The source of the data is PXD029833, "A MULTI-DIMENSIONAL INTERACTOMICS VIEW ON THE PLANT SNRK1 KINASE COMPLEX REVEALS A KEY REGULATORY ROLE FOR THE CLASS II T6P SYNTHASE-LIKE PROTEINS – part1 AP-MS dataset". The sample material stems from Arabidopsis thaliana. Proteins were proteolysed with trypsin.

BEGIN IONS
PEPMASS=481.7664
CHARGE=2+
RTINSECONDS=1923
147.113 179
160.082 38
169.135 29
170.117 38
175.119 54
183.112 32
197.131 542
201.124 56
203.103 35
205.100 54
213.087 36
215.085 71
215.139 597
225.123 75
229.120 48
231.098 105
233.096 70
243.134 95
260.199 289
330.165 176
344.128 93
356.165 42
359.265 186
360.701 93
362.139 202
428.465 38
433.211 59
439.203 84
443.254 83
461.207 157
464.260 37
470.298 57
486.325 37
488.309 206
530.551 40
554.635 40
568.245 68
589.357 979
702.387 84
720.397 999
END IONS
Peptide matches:
1) EIMTEVLK, probability 0.99
Modifications: none
Error: +2.9 ppm
Explained intensity: 82%
Bonds covered: 6 of 7
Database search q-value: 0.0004
Observed mass: 961.518 Da
Stretches of unproven order: E1-I2
Ions assigned: 147.113 (y1 +K); 260.199 (y2 +L); 359.265 (y3 +V); 488.309 (y4 +E); 589.357 (y5 +T); 720.397 (y6 +M); 360.701 (y6^2+); 243.134 (b2 +EI); 470.298 (y4-H2O); 702.387 (y6-H2O); 225.123 (b2-H2O); 356.165 (b3-H2O); 215.139 (a2); 201.124 (internal EV-CO); 203.103 (internal TE-CO); 205.100 (internal MT-CO); 213.087 (internal TE-H2O); 215.085 (internal MT-H2O); 229.120 (internal EV); 231.098 (internal TE); 233.096 (internal MT); 330.165 (internal TEV); 344.128 (internal MTE-H2O); 362.139 (internal MTE); 443.254 (internal TEVL); 461.207 (internal MTEV)